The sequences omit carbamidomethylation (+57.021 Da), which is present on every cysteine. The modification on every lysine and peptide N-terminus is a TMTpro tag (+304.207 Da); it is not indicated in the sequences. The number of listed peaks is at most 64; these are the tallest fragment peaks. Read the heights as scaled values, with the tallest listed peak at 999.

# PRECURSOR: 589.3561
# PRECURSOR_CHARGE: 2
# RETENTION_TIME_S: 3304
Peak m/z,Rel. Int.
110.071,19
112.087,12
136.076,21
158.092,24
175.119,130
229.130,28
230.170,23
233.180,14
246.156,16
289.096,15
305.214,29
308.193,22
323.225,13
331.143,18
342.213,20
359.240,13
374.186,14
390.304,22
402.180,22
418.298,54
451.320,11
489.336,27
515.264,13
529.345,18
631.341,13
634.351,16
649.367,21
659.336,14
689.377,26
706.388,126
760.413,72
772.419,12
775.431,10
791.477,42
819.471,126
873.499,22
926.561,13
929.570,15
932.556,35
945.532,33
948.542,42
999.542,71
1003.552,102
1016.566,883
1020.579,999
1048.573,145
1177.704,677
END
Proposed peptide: LACGIIAR 0.99
Modified residues: only the fixed ones
Calculated mass: 1176.6974 Da
Precursor error: +0.2 ppm
Intensity explained: 37%
Backbone bonds with an ion: 7 of 7
Taxon: Rattus norvegicus
Interpreted peaks: 112.087: immonium R-NH3; 158.092: y1-NH3; 175.119: y1; 229.130: y2-NH3; 246.156: y2; 305.214: cleaved tag; 342.213: y3-NH3; 359.240: y3; 390.304: a1; 418.298: b1; 489.336: b2; 529.345: y5; 649.367: b3; 689.377: y6; 706.388: b4; 760.413: y7; 791.477: a5; 819.471: b5; 932.556: b6; 1177.704: prec

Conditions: Sample organism: Rattus norvegicus. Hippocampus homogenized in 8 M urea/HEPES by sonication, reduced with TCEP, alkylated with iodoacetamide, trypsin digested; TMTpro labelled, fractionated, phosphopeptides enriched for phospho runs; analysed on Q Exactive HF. Experimental condition: material: hippocampus; time: aged (70 weeks old at start); tmt mix: ethanol gavage and water gavage rats; fraction: 13. Enzyme used for proteolysis: trypsin. For these measurements the instrument was Q Exactive HF.